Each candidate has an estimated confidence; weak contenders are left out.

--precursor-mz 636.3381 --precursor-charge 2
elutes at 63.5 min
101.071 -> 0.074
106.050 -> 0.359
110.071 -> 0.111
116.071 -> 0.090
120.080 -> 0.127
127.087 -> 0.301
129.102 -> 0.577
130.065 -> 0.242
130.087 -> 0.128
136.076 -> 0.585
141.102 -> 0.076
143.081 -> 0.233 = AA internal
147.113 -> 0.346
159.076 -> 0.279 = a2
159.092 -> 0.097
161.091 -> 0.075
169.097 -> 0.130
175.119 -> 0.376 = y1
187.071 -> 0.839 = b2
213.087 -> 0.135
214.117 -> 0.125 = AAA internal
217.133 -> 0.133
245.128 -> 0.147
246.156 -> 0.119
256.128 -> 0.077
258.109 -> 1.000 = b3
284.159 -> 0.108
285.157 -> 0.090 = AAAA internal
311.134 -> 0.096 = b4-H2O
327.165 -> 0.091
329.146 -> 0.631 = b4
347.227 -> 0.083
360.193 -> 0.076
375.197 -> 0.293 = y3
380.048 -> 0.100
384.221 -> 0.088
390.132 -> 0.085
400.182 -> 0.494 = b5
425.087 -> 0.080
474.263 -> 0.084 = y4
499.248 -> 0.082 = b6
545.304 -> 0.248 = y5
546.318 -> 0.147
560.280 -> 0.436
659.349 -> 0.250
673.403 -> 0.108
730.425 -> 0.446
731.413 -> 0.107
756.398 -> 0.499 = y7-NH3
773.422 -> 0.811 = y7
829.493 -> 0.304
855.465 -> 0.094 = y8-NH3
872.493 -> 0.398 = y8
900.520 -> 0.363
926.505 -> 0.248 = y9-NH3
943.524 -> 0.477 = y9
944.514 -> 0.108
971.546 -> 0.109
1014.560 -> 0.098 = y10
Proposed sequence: DAAAAVGK(+43.01)AVAER
Certainty: 85%
PTMs: carbamylation on K8
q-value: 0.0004
Observed mass: 1270.662 Da

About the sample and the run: Proteins were subjected to digestion with trypsin. Acquired on Q Exactive HF with HCD.